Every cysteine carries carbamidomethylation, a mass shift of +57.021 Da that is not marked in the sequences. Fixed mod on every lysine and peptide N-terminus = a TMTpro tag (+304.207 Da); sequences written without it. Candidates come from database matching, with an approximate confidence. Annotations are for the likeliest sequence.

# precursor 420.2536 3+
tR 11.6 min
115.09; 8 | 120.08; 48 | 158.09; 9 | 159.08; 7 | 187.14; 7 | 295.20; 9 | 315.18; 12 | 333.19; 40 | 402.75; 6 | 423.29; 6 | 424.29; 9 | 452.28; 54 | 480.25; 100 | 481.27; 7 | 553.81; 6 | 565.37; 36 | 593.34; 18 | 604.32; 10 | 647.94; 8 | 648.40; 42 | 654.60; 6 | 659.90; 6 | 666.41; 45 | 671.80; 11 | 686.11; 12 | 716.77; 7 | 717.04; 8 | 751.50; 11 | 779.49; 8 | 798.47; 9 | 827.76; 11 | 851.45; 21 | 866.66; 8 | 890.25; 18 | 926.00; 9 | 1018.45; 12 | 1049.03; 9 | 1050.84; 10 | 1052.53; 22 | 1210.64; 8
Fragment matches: 333.19 is y3+, 480.25 is y4+, 593.34 is y5+, 452.28 is b1+, 565.37 is b2+, 666.41 is b3+, 779.49 is b4+, 158.09 is y1-NH3+, 315.18 is y3-H2O+, 648.40 is b3-H2O+, 424.29 is a1+, 751.50 is a4+, 159.08 is GT internal, 120.08 is imm(F)
Ranked matches:
1. FITIFGTR: secure, 98%
Modified residues: only the fixed ones
Precursor error: -1.3 ppm
Matched intensity: 63%
Backbone bonds with an ion: 5 of 7
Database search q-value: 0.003
From protein: Annexin A5 (ANXA5, P08758)
Location: 194-201
Observed mass: 1257.739 Da

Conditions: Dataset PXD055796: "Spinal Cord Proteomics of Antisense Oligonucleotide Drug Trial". Sample origin: Homo sapiens. Recorded for this sample: run type: fraction series; material: spinal cord tissue; extract: high-pH reversed-phase peptide fraction; fraction: 49. The digest was prepared with trypsin. How were the spectra acquired? On Orbitrap Astral, using HCD.